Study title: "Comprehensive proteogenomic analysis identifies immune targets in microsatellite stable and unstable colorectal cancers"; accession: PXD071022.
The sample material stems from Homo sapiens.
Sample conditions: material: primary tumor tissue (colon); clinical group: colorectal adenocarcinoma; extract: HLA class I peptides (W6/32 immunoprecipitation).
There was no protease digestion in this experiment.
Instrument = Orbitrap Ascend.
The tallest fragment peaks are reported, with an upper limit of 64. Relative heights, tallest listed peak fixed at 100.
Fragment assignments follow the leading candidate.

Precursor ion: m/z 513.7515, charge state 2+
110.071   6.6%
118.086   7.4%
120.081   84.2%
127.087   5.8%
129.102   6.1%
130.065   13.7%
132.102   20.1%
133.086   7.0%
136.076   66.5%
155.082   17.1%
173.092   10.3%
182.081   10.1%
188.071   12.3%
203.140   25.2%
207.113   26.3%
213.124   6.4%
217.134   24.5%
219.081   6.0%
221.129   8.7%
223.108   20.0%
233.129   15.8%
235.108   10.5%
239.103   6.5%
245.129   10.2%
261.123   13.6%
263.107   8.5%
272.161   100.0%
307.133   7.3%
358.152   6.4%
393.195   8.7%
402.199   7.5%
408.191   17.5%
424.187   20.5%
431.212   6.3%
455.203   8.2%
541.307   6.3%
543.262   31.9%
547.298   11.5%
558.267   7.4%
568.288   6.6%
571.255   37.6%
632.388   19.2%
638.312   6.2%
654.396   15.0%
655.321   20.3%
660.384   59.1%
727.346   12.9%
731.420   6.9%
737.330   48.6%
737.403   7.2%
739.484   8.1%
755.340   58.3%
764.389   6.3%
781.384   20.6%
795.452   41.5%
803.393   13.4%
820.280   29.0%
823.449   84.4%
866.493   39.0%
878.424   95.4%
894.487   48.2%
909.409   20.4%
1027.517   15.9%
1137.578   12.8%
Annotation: 118.086 -> y1, 120.081 -> Imm-F, 136.076 -> Imm-Y, 217.134 -> a2, 245.129 -> b2, 272.161 -> y3, 408.191 -> b3, 424.187 -> PYY internal, 543.262 -> a4, 571.255 -> b4, 727.346 -> a6, 737.330 -> b6-H2O, 755.340 -> b6, 909.409 -> b8
Plausible peptides:
1) FPYYPSPGV (0.98)
Modified residues: none | Elemental formula: C52H67N9O13 | Monoisotopic mass: 1025.4858 Da | Mass error: +2.5 ppm | Intensity explained: 38% | Bond coverage: 5 of 8 | Protein match: Heterochromatin protein 1-binding protein 3 (HP1BP3, Q5SSJ5) | Stretches of unproven order: F1-P2, P5-S6, P7-G8